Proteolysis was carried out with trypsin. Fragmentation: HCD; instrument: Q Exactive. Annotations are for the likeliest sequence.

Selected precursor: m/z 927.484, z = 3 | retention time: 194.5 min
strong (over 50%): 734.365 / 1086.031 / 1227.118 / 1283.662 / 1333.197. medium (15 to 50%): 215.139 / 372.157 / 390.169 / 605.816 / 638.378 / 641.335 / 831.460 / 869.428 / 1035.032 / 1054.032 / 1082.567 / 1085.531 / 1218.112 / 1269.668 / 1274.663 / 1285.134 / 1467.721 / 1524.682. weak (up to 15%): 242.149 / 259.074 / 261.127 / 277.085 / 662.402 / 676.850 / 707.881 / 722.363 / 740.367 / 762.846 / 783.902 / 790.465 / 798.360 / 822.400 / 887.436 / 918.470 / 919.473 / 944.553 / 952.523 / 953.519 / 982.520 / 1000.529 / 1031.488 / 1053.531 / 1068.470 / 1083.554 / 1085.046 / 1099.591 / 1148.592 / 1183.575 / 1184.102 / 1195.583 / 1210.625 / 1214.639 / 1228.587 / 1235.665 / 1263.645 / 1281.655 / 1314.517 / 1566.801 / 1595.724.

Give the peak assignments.
y2 (215.139); y11 (1214.639); b6 (662.402); b7 (790.465); b8 (953.519); b9 (1082.567); b10 (1210.625); b10²⁺ (605.816); b11 (1281.655); b11²⁺ (641.335); b12²⁺ (676.850); b13 (1467.721); b13²⁺ (734.365); b14 (1566.801); b14²⁺ (783.902); b18²⁺ (1035.032); b19²⁺ (1083.554); b22²⁺ (1227.118); b23²⁺ (1283.662); b24²⁺ (1333.197); b11-H2O (1263.645); b22-H2O²⁺ (1218.112); b23-H2O²⁺ (1274.663); LQ internal (242.149)

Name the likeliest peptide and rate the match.
LLQVAHQYEQAADVFAQRPEASLVP
Match confidence: secure

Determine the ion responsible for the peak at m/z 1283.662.
The m/z 1283.662 peak is b23²⁺, meaning the first 23 residues (LLQVAHQYEQAADVFAQRPEASL), charge 2+.

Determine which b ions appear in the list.
b6, b7, b8, b9, b10, b11, b12, b13, b14, b18, b19, b22, b23 and b24.